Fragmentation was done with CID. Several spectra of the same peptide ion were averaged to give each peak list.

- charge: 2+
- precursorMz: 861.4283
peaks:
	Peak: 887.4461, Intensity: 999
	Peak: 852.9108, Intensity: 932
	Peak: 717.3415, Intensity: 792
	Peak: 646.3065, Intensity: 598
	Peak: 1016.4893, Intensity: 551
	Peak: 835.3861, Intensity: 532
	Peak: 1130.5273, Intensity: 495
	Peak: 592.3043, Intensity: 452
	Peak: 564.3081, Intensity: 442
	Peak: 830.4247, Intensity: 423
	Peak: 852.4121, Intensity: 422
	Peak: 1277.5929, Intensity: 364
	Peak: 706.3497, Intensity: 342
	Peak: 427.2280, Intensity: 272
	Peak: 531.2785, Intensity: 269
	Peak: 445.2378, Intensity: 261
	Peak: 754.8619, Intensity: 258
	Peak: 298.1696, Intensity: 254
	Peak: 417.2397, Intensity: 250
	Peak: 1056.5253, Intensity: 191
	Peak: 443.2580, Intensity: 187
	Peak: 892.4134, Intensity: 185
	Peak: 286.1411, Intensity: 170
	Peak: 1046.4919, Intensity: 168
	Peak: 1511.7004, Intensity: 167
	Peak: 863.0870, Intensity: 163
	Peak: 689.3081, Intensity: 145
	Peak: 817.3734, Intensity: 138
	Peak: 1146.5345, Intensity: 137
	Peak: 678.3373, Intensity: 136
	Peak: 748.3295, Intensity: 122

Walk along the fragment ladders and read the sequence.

Neutral mass 1720.842 Da (precursor m/z 861.4283, 2+).

y ions, from the C-terminus, starting at water plus a proton (19.018):
y(n) 531.2785: +512.2607 = a gap of unknown composition
y(n) 646.3065: +115.0280 = D
y(n) 717.3415: +71.0350 = A
y(n) 830.4247: +113.0832 = L/I
y(n) 887.4461: +57.0214 = G
y(n) 1016.4893: +129.0432 = E
y(n) 1130.5273: +114.0380 = N
y(n) 1277.5929: +147.0656 = F
y(n) 1511.7004: +234.1075 = a gap that may be A + Y, or F + S, or H + P (this step gives no order)
Whole peptide (MH+) minus the last y ion: 210.15 = a gap that may be L/I + P (this step gives no order)

From a start of one proton (1.007), the b ions read from the N-terminal end:
b(n) 298.1696: +297.1623 = a gap of unknown composition
b(n) 445.2378: +147.0682 = F
b(n) 592.3043: +147.0665 = F
b(n) 706.3497: +114.0454 = N
b(n) 835.3861: +129.0364 = E
b(n) 892.4134: +57.0273 = G

From b 298.1696, y 1511.7004 and the neutral mass: 87.01 = S

Reading, N- to C-terminus: [210.15]SFFNEGLAD[512.2607] (unresolved stretches are given as masses). Read L as L or I.

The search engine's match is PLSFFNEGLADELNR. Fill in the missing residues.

210.15 Da is PL, whose residues add up to 210.137.
512.2607 Da is ELNR, whose residues add up to 512.271.
Peptide mass: 1720.842 Da (calculated).

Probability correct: 0.99
Fragment matches:
531.2785 y4
646.3065 y5
717.3415 y6
830.4247 y7
887.4461 y8
1016.4893 y9
1130.5273 y10
1277.5929 y11
1511.7004 y13
298.1696 b3
445.2378 b4
592.3043 b5
706.3497 b6
835.3861 b7
892.4134 b8
427.2280 b4-18
817.3734 b7-18
417.2397 a4
564.3081 a5
852.4121 precursor-18^2
852.9108 precursor-17^2